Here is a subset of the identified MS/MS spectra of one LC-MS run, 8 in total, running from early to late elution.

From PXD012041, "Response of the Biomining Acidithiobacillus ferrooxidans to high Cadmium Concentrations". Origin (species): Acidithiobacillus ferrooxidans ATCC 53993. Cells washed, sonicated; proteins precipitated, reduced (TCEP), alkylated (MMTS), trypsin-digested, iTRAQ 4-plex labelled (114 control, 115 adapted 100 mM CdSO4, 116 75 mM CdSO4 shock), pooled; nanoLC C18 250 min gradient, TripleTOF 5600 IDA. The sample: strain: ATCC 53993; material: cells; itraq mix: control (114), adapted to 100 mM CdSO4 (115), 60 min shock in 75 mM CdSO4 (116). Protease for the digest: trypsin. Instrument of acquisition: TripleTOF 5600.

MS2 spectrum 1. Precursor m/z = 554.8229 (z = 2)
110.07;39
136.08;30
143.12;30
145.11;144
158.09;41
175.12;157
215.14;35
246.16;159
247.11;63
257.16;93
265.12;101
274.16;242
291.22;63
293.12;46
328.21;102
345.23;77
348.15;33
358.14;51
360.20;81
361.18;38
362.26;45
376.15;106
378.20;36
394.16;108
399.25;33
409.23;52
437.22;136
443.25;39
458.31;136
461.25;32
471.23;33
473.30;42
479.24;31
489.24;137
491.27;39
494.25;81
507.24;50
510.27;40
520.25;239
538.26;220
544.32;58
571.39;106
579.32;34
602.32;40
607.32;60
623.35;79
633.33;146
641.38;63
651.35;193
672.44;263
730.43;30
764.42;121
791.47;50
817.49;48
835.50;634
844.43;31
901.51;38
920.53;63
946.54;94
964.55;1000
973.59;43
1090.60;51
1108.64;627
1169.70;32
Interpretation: [iTRAQ4plex]-EYTILAVR (secure)
Fragment matches: cleaved tag = 145.11, y1-NH3 = 158.09, y1 = 175.12, internal TI = 215.14, a1 = 246.16, internal YT-H2O = 247.11, y2-NH3 = 257.16, internal YT = 265.12, b1 = 274.16, y6-NH3++ = 328.21, y3 = 345.23, internal YTI = 378.20, b2 = 437.22, y4 = 458.31, a3 = 510.27, b3-H2O = 520.25, b3 = 538.26, y5 = 571.39, b4-H2O = 633.33, b4 = 651.35, y6 = 672.44, b5 = 764.42, y7-H2O = 817.49, y7 = 835.50

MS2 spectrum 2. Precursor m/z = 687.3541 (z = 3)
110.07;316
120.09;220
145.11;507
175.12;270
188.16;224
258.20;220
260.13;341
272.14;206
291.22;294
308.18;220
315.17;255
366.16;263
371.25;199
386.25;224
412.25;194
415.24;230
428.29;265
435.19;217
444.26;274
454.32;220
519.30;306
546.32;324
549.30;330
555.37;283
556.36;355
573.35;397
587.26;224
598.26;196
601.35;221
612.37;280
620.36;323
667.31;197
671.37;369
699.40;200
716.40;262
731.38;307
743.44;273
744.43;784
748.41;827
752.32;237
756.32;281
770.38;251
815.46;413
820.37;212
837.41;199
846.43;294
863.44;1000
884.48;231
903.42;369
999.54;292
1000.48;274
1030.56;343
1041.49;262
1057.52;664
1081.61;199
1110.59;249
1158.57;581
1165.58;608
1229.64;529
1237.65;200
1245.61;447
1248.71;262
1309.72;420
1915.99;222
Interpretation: [iTRAQ4plex]-LLTTGNASTGHDQALFNR (secure)
Fragment matches: cleaved tag = 145.11, y1 = 175.12, b1 = 258.20, internal TTG = 260.13, y2-NH3 = 272.14, b3-H2O = 454.32, y4 = 549.30, b4-H2O = 555.37, y5 = 620.36, y6-NH3 = 731.38, b6 = 744.43, y6 = 748.41, b7 = 815.46, y7 = 863.44, y8 = 1000.48, y9 = 1057.52, y10 = 1158.57, y11 = 1245.61

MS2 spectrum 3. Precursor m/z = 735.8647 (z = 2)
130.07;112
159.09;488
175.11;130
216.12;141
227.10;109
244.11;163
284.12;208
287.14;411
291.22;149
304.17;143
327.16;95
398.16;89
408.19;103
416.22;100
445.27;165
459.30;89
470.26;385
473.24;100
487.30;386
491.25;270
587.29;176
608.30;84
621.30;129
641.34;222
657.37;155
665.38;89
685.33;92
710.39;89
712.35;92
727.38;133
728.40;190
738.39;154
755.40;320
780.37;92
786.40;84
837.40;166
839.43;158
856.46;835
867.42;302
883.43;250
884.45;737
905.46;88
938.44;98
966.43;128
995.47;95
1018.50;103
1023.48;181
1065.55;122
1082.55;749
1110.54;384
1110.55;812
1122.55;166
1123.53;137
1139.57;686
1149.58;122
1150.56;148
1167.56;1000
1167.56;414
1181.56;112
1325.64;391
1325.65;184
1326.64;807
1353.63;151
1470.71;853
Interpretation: [iTRAQ4plex]-WRPGNEPEGWV (secure)
Fragment matches: imm. W = 159.09, internal PEG = 284.12, a2 = 459.30, b2-NH3 = 470.26, b2 = 487.30, b7++ = 491.25, y5 = 587.29, b5-NH3 = 738.39, b5 = 755.40, b6-NH3 = 867.42, b6 = 884.45, y9-H2O = 966.43, a8 = 1082.55, b8 = 1110.55, y10-H2O = 1122.55, y10-NH3 = 1123.53, a9 = 1139.57, b9-NH3 = 1150.56, b9 = 1167.56, a10 = 1325.65, b10 = 1353.63, p = 1470.71

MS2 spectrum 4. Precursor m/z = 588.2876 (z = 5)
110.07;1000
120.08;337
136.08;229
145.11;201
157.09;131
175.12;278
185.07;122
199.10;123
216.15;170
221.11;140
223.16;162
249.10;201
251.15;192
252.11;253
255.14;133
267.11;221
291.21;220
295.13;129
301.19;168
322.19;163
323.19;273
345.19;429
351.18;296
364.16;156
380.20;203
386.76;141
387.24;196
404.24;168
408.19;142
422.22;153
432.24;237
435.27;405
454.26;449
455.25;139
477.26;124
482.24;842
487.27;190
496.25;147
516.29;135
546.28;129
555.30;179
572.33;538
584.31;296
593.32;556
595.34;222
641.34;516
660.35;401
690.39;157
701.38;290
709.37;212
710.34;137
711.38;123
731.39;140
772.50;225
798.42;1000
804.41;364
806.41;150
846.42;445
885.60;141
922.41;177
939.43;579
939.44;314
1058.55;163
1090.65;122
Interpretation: [iTRAQ4plex]-AEHLNDDFVGGHVATDDSDPEHLFR (probable)
Fragment matches: imm. H = 110.07, imm. F = 120.08, cleaved tag = 145.11, y1 = 175.12, internal HL-CO = 223.16, internal EH-H2O = 249.10, internal HL = 251.15, internal GGH = 252.11, internal EH = 267.11, y2 = 322.19, b2 = 345.19, internal PEH = 364.16, y3 = 435.27, a3 = 454.26, b3 = 482.24, y4-NH3 = 555.30, y4 = 572.33, b4 = 595.34, y5 = 701.38, b5 = 709.37, y6 = 798.42, b7-NH3 = 922.41, b7 = 939.43

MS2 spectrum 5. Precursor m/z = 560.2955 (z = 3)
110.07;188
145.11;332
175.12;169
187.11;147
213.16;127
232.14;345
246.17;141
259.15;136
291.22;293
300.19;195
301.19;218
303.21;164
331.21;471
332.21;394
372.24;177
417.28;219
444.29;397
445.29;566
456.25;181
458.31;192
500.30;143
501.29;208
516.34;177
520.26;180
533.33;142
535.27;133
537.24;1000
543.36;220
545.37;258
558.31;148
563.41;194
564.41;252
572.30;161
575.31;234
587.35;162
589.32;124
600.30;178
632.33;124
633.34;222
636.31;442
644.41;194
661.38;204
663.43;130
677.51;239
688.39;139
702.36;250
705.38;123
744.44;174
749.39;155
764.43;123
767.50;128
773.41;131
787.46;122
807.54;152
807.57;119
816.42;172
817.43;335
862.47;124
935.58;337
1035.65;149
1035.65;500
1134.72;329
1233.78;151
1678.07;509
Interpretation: [iTRAQ4plex]-M[Oxidation]LDISAAEIVETAR (probable)
Fragment matches: cleaved tag = 145.11, y1 = 175.12, b3-CH4SO = 456.25, b3 = 520.26, y5 = 575.31, b4 = 633.34, y6 = 688.39, b5-H2O = 702.36, b6-H2O = 773.41, y7 = 817.43

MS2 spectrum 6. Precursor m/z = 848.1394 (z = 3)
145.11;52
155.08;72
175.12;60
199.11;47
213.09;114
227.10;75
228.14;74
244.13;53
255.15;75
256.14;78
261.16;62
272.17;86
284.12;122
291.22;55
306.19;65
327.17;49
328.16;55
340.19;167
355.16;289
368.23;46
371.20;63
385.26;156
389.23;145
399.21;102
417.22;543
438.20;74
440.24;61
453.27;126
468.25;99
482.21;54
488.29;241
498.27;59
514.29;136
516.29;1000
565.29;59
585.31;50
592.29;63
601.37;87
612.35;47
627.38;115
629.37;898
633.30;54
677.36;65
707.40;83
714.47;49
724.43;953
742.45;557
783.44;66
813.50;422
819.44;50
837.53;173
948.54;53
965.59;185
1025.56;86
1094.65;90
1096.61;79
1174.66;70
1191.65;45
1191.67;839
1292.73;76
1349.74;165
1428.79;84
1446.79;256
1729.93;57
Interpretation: [iTRAQ4plex]-GSQVLLAPDAPGTPEQIPLELPR (secure)
Fragment matches: cleaved tag = 145.11, y1 = 175.12, internal TP = 199.11, y2-NH3 = 255.15, y2 = 272.17, internal PLE = 340.19, internal PEQ = 355.16, y3-NH3 = 368.23, y3 = 385.26, a3 = 389.23, b3-H2O = 399.21, b3 = 417.22, y4 = 514.29, b4 = 516.29, internal PEQIP = 565.29, b5-NH3 = 612.35, y5 = 627.38, b5 = 629.37, y6-NH3 = 707.40, y6 = 724.43, b6 = 742.45, b7 = 813.50, y7 = 837.53, y8-NH3 = 948.54, y8 = 965.59, b9 = 1025.56, b10 = 1096.61, y10-NH3 = 1174.66, y10 = 1191.67, y11 = 1292.73, y12 = 1349.74, y13-H2O = 1428.79, y13 = 1446.79, y16 = 1729.93

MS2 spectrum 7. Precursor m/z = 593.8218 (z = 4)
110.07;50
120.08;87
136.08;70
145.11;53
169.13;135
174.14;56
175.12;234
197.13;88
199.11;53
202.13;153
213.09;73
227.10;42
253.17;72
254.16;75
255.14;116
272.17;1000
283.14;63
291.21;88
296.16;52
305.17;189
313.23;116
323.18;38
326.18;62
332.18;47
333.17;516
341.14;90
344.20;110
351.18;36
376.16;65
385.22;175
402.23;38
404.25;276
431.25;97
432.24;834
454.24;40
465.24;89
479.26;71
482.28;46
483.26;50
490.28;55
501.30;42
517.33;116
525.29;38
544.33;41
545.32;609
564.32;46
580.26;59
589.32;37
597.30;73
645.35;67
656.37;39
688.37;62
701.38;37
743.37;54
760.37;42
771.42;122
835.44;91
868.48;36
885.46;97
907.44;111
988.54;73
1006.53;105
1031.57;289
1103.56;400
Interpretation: [iTRAQ4plex]-GMVLPENLPVFYPDLRDPR (probable)
Fragment matches: imm. F = 120.08, imm. Y = 136.08, a1 = 174.14, y1 = 175.12, internal PE-CO = 199.11, b1 = 202.13, internal PE = 227.10, y2-NH3 = 255.14, y2 = 272.17, a2 = 305.17, b2 = 333.17, internal PEN = 341.14, internal MVL = 344.20, internal DLR = 385.22, a3 = 404.25, b3 = 432.24, a4 = 517.33, y4-H2O = 525.29, b4 = 545.32, p-H2O++++ = 589.32, internal PDLRD = 597.30, b6 = 771.42, b7 = 885.46

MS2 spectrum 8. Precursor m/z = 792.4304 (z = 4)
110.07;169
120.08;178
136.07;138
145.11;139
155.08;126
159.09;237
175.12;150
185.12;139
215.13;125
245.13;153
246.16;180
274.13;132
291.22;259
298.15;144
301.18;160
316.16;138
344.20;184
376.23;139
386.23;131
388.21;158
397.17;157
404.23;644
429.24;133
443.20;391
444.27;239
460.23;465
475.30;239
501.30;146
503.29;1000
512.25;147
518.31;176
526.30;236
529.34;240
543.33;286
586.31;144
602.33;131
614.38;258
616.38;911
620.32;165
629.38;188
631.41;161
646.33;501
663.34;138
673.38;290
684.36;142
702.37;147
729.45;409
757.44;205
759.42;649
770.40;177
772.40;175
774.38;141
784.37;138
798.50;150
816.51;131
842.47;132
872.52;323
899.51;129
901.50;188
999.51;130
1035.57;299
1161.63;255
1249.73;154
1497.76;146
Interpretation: [iTRAQ4plex]-TSAVLLSTEDWEAIQETLYLLSVPGMR (probable)
Fragment matches: imm. Y = 136.07, cleaved tag = 145.11, internal PG = 155.08, imm. W = 159.09, y1 = 175.12, a3 = 376.23, b3 = 404.23, y4-NH3 = 443.20, y4 = 460.23, a4 = 475.30, b4 = 503.29, b5 = 616.38, y6 = 646.33, b6 = 729.45, y7 = 759.42, b7-H2O = 798.50, b7 = 816.51, y8 = 872.52, y9 = 1035.57, b10 = 1161.63